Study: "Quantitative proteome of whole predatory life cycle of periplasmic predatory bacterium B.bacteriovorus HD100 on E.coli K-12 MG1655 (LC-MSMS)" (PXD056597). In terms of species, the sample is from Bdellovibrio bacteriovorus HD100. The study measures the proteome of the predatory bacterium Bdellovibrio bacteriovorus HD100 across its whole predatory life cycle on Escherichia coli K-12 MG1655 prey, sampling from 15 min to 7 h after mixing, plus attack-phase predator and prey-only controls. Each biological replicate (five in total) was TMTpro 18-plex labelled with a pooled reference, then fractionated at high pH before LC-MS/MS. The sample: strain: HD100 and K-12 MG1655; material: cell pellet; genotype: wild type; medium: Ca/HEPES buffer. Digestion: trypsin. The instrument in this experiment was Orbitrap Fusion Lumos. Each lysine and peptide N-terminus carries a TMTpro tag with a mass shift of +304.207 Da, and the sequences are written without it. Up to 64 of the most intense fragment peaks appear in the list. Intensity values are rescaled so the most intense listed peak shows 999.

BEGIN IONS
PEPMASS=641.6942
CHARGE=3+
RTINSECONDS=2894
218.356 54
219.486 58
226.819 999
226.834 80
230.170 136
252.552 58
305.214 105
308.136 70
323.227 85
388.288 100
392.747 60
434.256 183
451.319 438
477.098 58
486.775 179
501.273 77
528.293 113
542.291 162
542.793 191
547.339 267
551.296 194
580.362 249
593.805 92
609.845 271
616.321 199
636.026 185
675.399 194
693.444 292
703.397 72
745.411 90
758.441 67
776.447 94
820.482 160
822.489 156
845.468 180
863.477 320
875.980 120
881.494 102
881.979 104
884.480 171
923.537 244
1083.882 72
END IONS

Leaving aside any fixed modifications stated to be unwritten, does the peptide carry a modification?
No reportable modification.

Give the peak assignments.
451.319 -> y1; 580.362 -> y2; 693.444 -> y3; 822.489 -> y4; 923.537 -> y5; 745.411 -> y10++; 434.256 -> b1; 547.339 -> b2; 675.399 -> b3; 776.447 -> b4; 863.477 -> b5; 551.296 -> b7++; 616.321 -> y8-NH3++; 758.441 -> b4-H2O; 845.468 -> b5-H2O; 542.291 -> b7-H2O++; 305.214 -> tag ion; 542.793 -> b7-H2O++ 13C

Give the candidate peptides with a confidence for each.
1. ELQTSHTELEK	99%

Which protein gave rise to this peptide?
Large Ala/Glu-rich protein (Bd1169, Q6MNR9), residues 446 to 456.